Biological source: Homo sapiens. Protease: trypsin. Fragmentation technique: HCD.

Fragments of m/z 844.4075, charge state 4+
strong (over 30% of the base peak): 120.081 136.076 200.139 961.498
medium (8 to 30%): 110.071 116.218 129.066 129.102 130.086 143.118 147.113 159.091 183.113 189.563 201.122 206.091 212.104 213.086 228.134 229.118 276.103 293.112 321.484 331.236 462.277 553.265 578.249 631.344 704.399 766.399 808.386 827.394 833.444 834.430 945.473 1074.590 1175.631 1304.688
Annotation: 129.102 -> y1-H2O, 130.086 -> y1-NH3, 136.076 -> Imm-Y, 147.113 -> y1, 200.139 -> a2, 201.122 -> internal-LD-CO, 228.134 -> b2, 229.118 -> internal-LD, 276.103 -> internal-M(+15.99)Q, 293.112 -> internal-YE, 331.236 -> y3, 462.277 -> y4, 553.265 -> b5-NH3, 704.399 -> y6, 766.399 -> b7-H2O, 808.386 -> b14-NH3^2, 833.444 -> y7, 961.498 -> y8, 1074.590 -> y9, 1175.631 -> y10, 1304.688 -> y11
Putative peptide: QVLDNLTM(+15.99)EKSDLEM(+15.99)QYETLQEELMALK - highly likely
Mods: oxidation on M8 and oxidation on M15
Molecular formula: C143H236N34O53S3
Theoretical neutral mass: 3373.5979 Da
Mass error: +0.9 ppm
Share of listed intensity explained: 70%
Cleavages seen: 10 of 27
Organism: Homo sapiens
Precursor neutral mass: 3373.601 Da
Stretches of unproven order: Q1-V2, L3-Y17, E23-L24, A26-L27